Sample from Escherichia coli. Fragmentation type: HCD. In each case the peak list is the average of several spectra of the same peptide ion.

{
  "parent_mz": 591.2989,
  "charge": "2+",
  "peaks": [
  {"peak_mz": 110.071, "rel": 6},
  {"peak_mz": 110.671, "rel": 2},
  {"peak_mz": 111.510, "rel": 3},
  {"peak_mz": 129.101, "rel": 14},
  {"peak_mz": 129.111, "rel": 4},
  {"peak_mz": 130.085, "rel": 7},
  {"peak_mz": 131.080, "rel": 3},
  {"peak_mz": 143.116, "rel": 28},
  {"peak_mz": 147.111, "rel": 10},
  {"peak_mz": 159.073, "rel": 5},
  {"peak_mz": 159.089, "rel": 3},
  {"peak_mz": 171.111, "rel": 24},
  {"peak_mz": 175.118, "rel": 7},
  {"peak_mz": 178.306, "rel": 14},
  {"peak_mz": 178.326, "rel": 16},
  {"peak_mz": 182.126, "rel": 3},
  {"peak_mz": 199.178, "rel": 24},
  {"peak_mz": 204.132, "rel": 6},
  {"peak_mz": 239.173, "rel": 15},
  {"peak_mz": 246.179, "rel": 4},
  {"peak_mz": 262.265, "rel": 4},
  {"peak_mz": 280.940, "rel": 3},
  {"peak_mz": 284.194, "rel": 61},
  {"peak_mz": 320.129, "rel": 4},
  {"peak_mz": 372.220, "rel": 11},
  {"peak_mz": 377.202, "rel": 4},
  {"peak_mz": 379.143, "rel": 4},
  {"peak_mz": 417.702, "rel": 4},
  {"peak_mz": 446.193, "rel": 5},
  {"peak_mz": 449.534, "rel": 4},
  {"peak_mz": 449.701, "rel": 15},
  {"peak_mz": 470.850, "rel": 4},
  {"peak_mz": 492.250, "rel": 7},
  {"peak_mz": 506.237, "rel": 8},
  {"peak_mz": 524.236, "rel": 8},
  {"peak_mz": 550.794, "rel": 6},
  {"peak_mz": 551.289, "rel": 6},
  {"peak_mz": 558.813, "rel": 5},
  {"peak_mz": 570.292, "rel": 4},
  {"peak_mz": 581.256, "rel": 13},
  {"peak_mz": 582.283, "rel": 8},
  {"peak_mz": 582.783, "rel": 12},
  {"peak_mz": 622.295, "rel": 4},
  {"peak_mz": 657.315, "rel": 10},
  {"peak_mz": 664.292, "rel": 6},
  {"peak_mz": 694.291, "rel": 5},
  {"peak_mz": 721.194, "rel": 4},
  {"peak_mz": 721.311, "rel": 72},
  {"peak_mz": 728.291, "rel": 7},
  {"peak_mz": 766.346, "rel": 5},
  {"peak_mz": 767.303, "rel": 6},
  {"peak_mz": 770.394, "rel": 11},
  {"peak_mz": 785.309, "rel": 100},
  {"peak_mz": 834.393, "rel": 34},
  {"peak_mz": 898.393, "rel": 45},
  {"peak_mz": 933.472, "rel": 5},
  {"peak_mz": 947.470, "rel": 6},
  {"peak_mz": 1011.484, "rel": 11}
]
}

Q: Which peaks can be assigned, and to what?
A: 147.111: y1 +K | 377.202: y3 +TE | 524.236: y4 +M(ox) | 581.256: y5 +G | 728.291: y6 +M(ox) | 785.309: y7 +G | 898.393: y8 +I | 449.701: y8^2 | 1011.484: y9 +L | 506.237: y9^2 | 171.111: b2 +GL | 284.194: b3 +L | 129.101: y1-H2O | 130.085: y1-NH3 | 664.292: y6-CH4SO | 721.311: y7-CH4SO | 767.303: y7-H2O | 834.393: y8-CH4SO | 417.702: y8-CH4SO^2 | 947.470: y9-CH4SO | 143.116: a2 | 582.283: precursor-H2O^2 | 582.783: precursor-NH3^2

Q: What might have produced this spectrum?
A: GLLIGM(ox)GM(ox)TEK
Certainty: confident

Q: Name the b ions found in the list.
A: b2 and b3.

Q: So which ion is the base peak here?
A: The identity of the m/z 785.309 peak is y7: the last 7 residues (GMGMTEK), charge 1+.

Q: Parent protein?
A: Putative acyl-CoA dehydrogenase AidB (aidB, P33224), residues 177 to 187.

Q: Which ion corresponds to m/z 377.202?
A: m/z 377.202 is due to y3, that is, the last 3 residues (TEK), charge 1+.